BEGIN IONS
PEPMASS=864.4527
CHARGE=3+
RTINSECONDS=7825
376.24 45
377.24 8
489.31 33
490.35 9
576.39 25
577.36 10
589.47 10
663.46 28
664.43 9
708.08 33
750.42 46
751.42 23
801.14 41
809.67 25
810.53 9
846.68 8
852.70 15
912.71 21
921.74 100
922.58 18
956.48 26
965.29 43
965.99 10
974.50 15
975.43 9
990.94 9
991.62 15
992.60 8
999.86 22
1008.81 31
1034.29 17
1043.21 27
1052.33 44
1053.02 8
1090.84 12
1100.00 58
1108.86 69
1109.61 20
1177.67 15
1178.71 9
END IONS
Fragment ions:
y1	376.24
y1 isotope	377.24
y2	489.31
y2 isotope	490.35
y3	576.39
y3 isotope	577.36
y8++	589.47
y4	663.46
y4 isotope	664.43
b11++	708.08
y5	750.42
y5 isotope	751.42
b12++	801.14
y12++	809.67
b14++	921.74
b15++	965.29
b7	974.50
b7 isotope	975.43
y7	991.62
y7 isotope	992.60
b16++	1008.81
b17-H2O++	1043.21
b17++	1052.33
b18-H2O++ or b18-NH3++	1100.00
b18++	1108.86
y8	1177.67
y8 isotope	1178.71
First choice: K[TMT6plex]DPTGMDPDDIWQLSSSLK[TMT6plex] - likely; alternatively [TMT6plex]-KDPTGMDPDDIWQLSSSLK[TMT6plex] - unlikely
The site of the modification is ambiguous.

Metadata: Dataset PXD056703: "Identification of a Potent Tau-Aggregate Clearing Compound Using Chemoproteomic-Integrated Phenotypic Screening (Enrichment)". The sample was obtained from Homo sapiens. Conditions of this sample: strain: SH-SY5Y; material: cell lysate; extract: streptavidin enrichment of probe-labelled proteins. Enzymatic digestion was performed using trypsin. Spectra were acquired by CID fragmentation; the instrument was Orbitrap Fusion Lumos. Fragment tolerance: 0.5 m/z.